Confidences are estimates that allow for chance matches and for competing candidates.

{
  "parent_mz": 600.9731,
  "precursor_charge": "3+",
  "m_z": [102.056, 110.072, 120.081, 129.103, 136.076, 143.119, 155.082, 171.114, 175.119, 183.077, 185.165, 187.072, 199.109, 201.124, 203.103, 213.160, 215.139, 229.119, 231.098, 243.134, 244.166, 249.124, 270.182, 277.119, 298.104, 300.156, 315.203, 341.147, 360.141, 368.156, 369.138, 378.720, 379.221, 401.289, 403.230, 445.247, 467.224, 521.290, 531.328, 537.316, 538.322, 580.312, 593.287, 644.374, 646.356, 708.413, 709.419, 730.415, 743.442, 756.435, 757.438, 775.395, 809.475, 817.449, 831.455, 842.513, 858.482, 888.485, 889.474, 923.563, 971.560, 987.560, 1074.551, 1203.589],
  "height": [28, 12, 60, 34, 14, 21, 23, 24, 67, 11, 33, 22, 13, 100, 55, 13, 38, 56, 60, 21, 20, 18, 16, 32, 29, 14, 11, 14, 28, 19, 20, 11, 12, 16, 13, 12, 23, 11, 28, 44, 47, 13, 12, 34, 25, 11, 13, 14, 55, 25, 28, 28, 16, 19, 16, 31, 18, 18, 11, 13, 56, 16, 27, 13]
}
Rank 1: QADAVLEGELEDKLDR
Match confidence: 0.99
Error: +4.1 ppm; Bonds covered: 8 of 15; Source protein: Ceramide-binding protein svf-1 (svf-1, Q7RX39); Protein positions: 305-320; Species: Neurospora crassa; Stretches of unproven order: Q1-L6, G8-E9, L14-D15
Matched peaks: y1 = 175.12, y3 = 403.23, y4 = 531.33, y5 = 646.36, y6 = 775.40, y7 = 888.49, y9 = 1074.55, y10 = 1203.59, y10-H2O 2+ = 593.29, b2-NH3 = 183.08, b3-NH3 = 298.10, b4-H2O = 368.16, b4-NH3 = 369.14, b5-H2O = 467.22, b6-H2O = 580.31, int LEG = 300.16, imm E = 102.06

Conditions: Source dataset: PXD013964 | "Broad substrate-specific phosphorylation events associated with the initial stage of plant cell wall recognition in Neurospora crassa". The biological material was derived from Neurospora crassa. Sample conditions: strain: FGSC 2489; genotype: wild type; medium: Vogel's salts, pre-grown on 2% sucrose; treatment: cellobiose; dose: 0.5%; time: 2 minute. For digestion, trypsin was used. Recorded on Q Exactive.